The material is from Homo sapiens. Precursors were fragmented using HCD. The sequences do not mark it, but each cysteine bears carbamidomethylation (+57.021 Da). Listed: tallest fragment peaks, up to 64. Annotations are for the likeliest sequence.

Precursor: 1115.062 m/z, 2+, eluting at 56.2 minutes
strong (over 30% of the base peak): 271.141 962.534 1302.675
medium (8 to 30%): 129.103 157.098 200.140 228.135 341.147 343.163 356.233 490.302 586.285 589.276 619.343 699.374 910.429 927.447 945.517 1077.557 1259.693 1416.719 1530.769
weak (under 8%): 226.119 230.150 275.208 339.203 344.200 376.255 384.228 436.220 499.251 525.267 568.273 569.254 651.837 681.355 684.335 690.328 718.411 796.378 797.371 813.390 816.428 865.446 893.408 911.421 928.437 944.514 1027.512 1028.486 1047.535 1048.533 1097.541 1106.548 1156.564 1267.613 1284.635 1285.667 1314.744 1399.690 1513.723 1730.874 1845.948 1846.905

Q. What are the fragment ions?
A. 275.208 [y2 +KK]; 376.255 [y3 +T]; 490.302 [y4 +N]; 619.343 [y5 +E]; 718.411 [y6 +V]; 962.534 [y8 +PF]; 1077.557 [y9 +D]; 1302.675 [y11 +PQ]; 651.837 [y11++]; 1416.719 [y12 +N]; 1530.769 [y13 +N]; 1730.874 [y15 +SL]; 157.098 [b2 +GV]; 271.141 [b3 +N]; 384.228 [b4 +I]; 499.251 [b5 +D]; 586.285 [b6 +S]; 699.374 [b7 +L]; 927.447 [b9 +NN]; 1267.613 [b12 +PQD]; 944.514 [y8-H2O]; 945.517 [y8-NH3]; 1285.667 [y11-NH3]; 1399.690 [y12-NH3]; 1513.723 [y13-NH3]; 568.273 [b6-H2O]; 569.254 [b6-NH3]; 681.355 [b7-H2O]; 796.378 [b8-NH3]; 910.429 [b9-NH3]; 129.103 [a2]; 356.233 [a4]; 1106.548 [precursor-NH3++]; 200.140 [int. NI-CO]; 226.119 [int. PQ]; 228.135 [int. NI]; 230.150 [int. TK]; 341.147 [int. PQD]; 343.163 [int. NID]; 344.200 [int. PFV]; 684.335 [int. PQDPFV]

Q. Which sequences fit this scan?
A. GVNIDSLNNPQDPFVENTKK, almost certain

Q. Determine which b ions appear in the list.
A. b2, b3, b4, b5, b6, b7, b9 and b12.

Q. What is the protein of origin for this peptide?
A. Cytochrome P450 3A4 (CYP3A4, P08684), residues 190 to 209.

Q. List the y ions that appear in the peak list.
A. y2, y3, y4, y5, y6, y8, y9, y11, y12, y13 and y15.